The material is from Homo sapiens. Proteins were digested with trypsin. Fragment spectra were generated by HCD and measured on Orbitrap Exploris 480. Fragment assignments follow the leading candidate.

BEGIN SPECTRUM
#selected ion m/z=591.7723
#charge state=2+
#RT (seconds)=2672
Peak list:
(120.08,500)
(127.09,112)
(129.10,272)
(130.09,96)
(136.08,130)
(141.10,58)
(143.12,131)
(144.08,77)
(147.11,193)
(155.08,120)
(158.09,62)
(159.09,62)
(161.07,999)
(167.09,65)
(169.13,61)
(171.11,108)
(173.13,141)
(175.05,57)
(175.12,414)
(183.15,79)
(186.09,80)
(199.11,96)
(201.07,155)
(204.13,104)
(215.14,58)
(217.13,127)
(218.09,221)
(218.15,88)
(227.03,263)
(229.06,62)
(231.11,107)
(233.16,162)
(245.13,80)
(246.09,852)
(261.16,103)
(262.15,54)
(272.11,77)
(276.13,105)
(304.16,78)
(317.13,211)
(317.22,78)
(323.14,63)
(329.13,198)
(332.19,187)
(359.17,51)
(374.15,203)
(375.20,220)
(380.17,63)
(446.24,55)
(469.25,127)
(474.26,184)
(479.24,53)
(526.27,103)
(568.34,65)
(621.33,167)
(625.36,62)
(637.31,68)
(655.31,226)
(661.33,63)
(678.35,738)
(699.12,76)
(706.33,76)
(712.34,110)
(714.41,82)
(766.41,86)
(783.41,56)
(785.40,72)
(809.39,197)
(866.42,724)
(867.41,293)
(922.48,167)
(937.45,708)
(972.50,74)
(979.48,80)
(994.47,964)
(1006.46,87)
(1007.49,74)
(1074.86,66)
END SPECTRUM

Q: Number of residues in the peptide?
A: The peptide has 11 residues.

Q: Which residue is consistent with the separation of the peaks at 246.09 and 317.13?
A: With a residue mass of 71.04, alanine (A) matches the gap of 71.04.

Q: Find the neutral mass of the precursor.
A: It comes to 1181.530 Da, via (m/z − 1.00728) × 2.

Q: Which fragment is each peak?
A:
y1: 175.12
y2: 304.16
y4: 474.26
y5: 621.33
y6: 678.35
y7: 809.39
y8: 866.42
y9: 937.45
y10: 994.47
b2: 246.09
b3: 317.13
b4: 374.15
y1-17: 158.09
y6-17: 661.33
a1: 161.07
a2: 218.09
int GL-28: 143.12
int GL: 171.11
int GAG: 186.09
int GFGL: 375.20
F immonium: 120.08

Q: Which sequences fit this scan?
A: (+57.02)-MGAGMGFGLER
Assignment confidence: 90%